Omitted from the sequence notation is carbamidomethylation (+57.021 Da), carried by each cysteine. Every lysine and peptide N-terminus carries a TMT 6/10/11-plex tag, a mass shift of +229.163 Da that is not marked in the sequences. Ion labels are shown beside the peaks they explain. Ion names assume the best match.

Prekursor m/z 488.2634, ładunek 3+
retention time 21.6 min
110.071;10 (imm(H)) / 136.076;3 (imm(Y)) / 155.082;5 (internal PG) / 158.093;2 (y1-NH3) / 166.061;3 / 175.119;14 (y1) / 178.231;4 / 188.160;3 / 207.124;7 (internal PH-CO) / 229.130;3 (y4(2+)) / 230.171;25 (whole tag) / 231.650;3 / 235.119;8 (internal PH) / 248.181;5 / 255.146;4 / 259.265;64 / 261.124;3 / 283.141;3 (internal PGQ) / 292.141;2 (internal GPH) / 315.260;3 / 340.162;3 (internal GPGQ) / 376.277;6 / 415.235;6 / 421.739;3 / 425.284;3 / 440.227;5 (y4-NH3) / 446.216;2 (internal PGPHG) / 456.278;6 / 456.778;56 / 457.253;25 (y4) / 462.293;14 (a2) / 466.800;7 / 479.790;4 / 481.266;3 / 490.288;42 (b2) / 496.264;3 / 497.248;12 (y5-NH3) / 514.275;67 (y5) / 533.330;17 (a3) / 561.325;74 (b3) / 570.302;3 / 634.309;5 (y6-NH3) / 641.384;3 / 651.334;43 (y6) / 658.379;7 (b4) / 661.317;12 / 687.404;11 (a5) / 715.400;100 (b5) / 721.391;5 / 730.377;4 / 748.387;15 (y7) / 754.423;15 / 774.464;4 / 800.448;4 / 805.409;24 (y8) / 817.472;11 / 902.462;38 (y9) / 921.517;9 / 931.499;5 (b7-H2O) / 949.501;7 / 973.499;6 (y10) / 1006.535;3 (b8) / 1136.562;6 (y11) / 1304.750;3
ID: PYAPGPHGPGQR (confidence 0.99)
Elemental formula: C63[13C]4H100N19[15N]O17
Matched intensity: 69%
Protein: Small ribosomal subunit protein uS4 (rpsD, P21466)
Precursor neutral mass: 1461.768 Da
Residues whose order the peaks leave open: P9-Q11

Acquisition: Derived from Bacillus subtilis PY79. Sample details: strain: PY79; material: mature spores; extract: high pH reversed-phase peptide fraction; fraction: 4. Peptides were produced with trypsin as the protease. The measurements were made on Orbitrap Fusion.